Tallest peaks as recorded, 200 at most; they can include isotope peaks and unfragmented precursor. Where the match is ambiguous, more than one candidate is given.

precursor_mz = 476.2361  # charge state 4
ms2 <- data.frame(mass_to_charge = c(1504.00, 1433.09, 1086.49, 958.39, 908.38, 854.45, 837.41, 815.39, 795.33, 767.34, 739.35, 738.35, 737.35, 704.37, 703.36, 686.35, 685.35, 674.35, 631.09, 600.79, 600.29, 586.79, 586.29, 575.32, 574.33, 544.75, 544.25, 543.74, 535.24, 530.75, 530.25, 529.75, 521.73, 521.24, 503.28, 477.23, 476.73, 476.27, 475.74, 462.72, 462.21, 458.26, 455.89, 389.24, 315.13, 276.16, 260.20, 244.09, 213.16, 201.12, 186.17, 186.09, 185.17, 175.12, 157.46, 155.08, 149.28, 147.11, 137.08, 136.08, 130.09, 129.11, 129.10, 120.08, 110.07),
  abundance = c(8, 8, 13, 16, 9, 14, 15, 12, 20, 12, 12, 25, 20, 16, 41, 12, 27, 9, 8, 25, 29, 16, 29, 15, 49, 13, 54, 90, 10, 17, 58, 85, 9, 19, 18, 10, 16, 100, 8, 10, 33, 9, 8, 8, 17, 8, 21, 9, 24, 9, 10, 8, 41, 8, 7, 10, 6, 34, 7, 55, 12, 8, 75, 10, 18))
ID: KYDTDRSGYIEANELK, very strong
PTMs: none
Formula: C82H128N22O30
Mass error: -0.7 ppm
Explained intensity: 48%
Bonds covered: 8 of 15
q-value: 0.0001
Precursor neutral mass: 1900.915 Da
Assigned peaks: y1 +K at 147.11, y2 +L at 260.20, y3 +E at 389.24, y4 +N at 503.28, y5 +A at 574.33, y6 +E at 703.36, b8 2+ at 462.21, b9 +Y at 1086.49, b9 2+ at 543.74, b10 2+ +I at 600.29, y1-H2O at 129.10, y1-NH3 at 130.09, y6-H2O at 685.35, b9-NH3 2+ at 535.24, int AN at 186.09, int NE at 244.09, int EAN at 315.13, int YIEA at 477.23, R immonium at 129.11, Y immonium at 136.08, Y immonium iso1 at 137.08, b8 2+ iso1 at 462.72, b9 2+ iso1 at 544.25, b9 2+ iso2 at 544.75, b10 2+ iso1 at 600.79, y6 iso1 at 704.37

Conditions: Organisms in this study: Homo sapiens and Mus musculus. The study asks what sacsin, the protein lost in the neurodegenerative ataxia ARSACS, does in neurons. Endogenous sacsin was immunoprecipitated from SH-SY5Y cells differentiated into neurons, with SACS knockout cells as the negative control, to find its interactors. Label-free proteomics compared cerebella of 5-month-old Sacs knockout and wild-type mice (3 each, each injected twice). Experimental condition: strain: C57BL/6; material: cerebellum; genotype: Sacs knockout; extract: whole tissue lysate (8 M urea); method: Orbitrap Exploris 480. The sample was digested using trypsin. Dissociation method: HCD.